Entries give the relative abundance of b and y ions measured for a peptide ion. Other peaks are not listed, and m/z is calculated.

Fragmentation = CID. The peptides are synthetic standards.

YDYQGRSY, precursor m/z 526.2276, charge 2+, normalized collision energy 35
435.691,"100" b7^2
482.236,"46" y4
773.358,"42" y6
610.294,"23" y5
279.098,"21" b2
387.182,"16" y6^2
870.374,"15" b7
182.081,"11" y1
442.161,"11" b3
570.219,"10" b4
783.342,"10" b6
269.113,"8" y2
444.696,"8" y7^2
888.385,"6" y7
425.214,"4" y3
392.175,"1" b6^2
627.241,"1" b5

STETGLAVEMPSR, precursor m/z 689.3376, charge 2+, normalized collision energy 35
619.287,"100" y5
718.355,"90" y6
490.244,"83" y4
789.392,"81" y7
359.204,"67" y3
1019.471,"53" b10
888.431,"51" b9
759.388,"46" b8
660.320,"38" b7
589.283,"22" b6
959.498,"20" y9
902.476,"17" y8
1060.546,"17" y10
595.298,"11" y11^2
419.177,"4" b4
1189.588,"4" y11
476.199,"3" b5
318.130,"2" b3
1116.524,"2" b11
1203.556,"2" b12
262.151,"1" y2
530.776,"1" y10^2
645.822,"1" y12^2

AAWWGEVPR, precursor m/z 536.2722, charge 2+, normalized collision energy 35
465.235,"100" y7^2
557.304,"73" y5
743.383,"45" y6
272.172,"28" y2
515.240,"25" b4
800.373,"24" b7
329.161,"17" b3
371.240,"11" y3
500.283,"11" y4
701.304,"9" b6
572.262,"6" b5
929.463,"5" y7
175.119,"2" y1
372.195,"2" y6^2

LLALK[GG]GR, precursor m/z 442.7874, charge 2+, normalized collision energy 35
474.278,"100" y3
232.140,"79" y2
294.185,"70" y4^2
587.362,"32" y4
329.703,"28" y5^2
386.245,"15" y6^2
355.732,"12" b6^2
411.297,"11" b4
653.434,"7" b5
175.119,"6" y1
658.399,"6" y5
298.213,"4" b3
227.175,"3" b2
710.456,"3" b6
327.221,"2" b5^2
771.484,"2" y6